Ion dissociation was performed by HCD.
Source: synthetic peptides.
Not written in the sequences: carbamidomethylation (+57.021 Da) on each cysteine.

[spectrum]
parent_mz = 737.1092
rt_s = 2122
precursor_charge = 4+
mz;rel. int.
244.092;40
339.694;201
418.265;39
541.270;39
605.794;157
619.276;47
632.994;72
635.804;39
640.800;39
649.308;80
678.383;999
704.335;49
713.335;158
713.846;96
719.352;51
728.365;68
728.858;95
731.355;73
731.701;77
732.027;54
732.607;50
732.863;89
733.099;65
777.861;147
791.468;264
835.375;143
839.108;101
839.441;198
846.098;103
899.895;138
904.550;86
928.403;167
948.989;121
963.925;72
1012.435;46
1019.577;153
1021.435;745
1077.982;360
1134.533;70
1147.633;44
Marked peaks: [(418.265, "y4"), (678.383, "y6 +PY"), (339.694, "y6^2"), (791.468, "y7 +I"), (904.550, "y8 +L"), (1019.577, "y9 +D"), (1147.633, "y11 +GA"), (541.270, "b10^2"), (605.794, "b11^2 +E"), (649.308, "b12^2 +S"), (713.335, "b13^2 +Q"), (777.861, "b14^2 +E"), (835.375, "b15^2 +D"), (899.895, "b16^2 +E"), (928.403, "b17^2 +G"), (619.276, "b17^3"), (963.925, "b18^2 +A"), (1021.435, "b19^2 +D"), (1077.982, "b20^2 +L"), (1134.533, "b21^2 +I"), (640.800, "b12-NH3^2"), (704.335, "b13-H2O^2"), (1012.435, "b19-H2O^2"), (732.607, "precursor-H2O^4"), (244.092, "int(EN)"), (732.863, "precursor-H2O^4 M+1")]
Proposed peptide: RLIHSGSSENESQEDEGADLIPYTGLK
P(correct): 99%
Formula: C124H197N35O48
Calculated monoisotopic mass: 2944.4050 Da
Precursor error: +0.9 ppm
Share of listed intensity explained: 78%
Neutral mass: 2944.408 Da